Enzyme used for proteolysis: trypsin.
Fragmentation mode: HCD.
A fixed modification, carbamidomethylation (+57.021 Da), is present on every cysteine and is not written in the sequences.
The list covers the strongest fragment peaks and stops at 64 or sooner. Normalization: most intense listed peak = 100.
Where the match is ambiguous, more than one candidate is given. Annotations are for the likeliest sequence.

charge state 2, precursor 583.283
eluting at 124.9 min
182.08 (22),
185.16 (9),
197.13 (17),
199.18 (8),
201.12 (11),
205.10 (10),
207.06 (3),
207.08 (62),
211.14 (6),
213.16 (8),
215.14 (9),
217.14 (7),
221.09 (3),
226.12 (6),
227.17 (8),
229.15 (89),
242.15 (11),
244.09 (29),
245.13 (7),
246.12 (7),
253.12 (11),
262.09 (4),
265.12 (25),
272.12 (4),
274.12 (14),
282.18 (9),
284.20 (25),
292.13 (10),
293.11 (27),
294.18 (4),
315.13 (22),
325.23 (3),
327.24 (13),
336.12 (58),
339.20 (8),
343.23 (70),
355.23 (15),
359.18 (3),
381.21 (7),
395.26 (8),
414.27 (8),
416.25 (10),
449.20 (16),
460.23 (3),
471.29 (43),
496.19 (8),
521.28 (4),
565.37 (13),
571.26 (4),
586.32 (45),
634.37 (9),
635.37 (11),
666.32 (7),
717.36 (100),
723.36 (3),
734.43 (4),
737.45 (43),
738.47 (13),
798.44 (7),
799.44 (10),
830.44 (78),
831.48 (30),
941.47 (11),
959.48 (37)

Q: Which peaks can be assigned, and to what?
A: 197.13 -> internal PV, 207.08 -> b1+, 217.14 -> internal IM-CO, 226.12 -> internal GAP, 229.15 -> y2-NH3+, 244.09 -> internal DGA, 245.13 -> internal IM, 325.23 -> y3-H2O+, 336.12 -> b2+, 343.23 -> y3+, 359.18 -> y7++, 414.27 -> y4+, 449.20 -> b3+, 471.29 -> y5+, 586.32 -> y6+, 717.36 -> y7+, 830.44 -> y8+, 941.47 -> y9-H2O+, 959.48 -> y9+

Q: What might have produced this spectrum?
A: (carb)-YEIMDGAPVK, probability 99%

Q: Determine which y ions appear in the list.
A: y3, y4, y5, y6, y7, y8 and y9.

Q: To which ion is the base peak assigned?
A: m/z: 717.36 | Ion: y7+ | Description: the last 7 residues (MDGAPVK), charge 1+

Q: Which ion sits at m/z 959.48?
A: The ion y9+ gives the peak at m/z 959.48; it corresponds to the last 9 residues (EIMDGAPVK), charge 1+.

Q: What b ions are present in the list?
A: b1, b2 and b3.